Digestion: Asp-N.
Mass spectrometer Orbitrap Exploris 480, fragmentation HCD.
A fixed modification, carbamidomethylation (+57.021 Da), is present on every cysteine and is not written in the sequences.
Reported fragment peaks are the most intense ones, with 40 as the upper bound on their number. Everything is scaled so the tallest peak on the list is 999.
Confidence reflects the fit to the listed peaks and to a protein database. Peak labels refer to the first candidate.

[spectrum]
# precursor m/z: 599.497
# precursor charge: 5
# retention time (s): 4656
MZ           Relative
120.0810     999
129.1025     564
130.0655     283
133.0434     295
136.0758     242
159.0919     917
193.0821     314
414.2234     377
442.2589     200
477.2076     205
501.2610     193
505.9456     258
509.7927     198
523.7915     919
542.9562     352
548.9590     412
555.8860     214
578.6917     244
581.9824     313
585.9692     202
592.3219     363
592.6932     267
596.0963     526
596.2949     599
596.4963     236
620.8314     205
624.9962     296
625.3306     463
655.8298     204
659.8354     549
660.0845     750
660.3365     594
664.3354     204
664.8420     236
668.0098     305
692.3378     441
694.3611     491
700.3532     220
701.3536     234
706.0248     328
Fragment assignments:
* 193.08 = y2
* 477.21 = y4
* 692.34 = y6
* 442.26 = b8(2+)
* 523.79 = b9(2+)
* 592.32 = b10(2+)
* 620.83 = b11(2+)
* 414.22 = b11(3+)
* 694.36 = b12(2+)
* 505.95 = b13(3+)
* 548.96 = b14(3+)
* 581.98 = b15(3+)
* 625.00 = b16(3+)
* 668.01 = b17(3+)
* 706.02 = b18(3+)
* 596.10 = parent-NH3(5+)
* 120.08 = imm(F)
* 136.08 = imm(Y)
* 159.09 = imm(W)
* 596.29 = parent-NH3(5+) iso1
* 596.50 = parent-NH3(5+) iso2
* 625.33 = b16(3+) iso1
Match: SRRATTPLYHGFKEVEENWSKHFSS
Assignment confidence: 0.99
Chemical formula: C134H197N39O40; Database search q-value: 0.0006